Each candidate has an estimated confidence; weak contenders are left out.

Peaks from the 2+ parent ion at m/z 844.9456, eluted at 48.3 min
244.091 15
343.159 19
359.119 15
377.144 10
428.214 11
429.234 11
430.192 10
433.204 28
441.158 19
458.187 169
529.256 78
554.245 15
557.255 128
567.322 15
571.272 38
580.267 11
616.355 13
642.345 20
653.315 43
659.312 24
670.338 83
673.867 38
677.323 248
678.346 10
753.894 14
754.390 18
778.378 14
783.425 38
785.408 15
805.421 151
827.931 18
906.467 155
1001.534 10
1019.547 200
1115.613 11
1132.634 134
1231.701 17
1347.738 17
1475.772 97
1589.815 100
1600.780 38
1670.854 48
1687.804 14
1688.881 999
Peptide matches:
  VNEDVIITKPFGNDK	99%
Modified residues: none
Elemental formula: C75H121N19O25
Explained intensity: 90%
Backbone bonds with an ion: 11 of 14
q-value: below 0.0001
Observed mass: 1687.877 Da
Labelled peaks:
precursor: 1688.881
y6: 677.323
y9: 1019.547
b4: 458.187
y8: 906.467
y7: 805.421
y10: 1132.634
b5: 557.255
y14: 1589.815
y13: 1475.772
b6: 670.338
a5: 529.256
b6-NH3: 653.315
b7: 783.425
y12++: 673.867
y4: 433.204
y6-H2O: 659.312
a6: 642.345
b3: 343.159
b4-NH3: 441.158
y11: 1231.701
internal NED: 359.119
internal NE: 244.091
y11++: 616.355
y5: 580.267
y10-NH3: 1115.613
y9-H2O: 1001.534
a4: 430.192

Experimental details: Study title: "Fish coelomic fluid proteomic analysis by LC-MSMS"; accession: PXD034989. enzyme=trypsin. Mass spectrometer used: timsTOF Pro.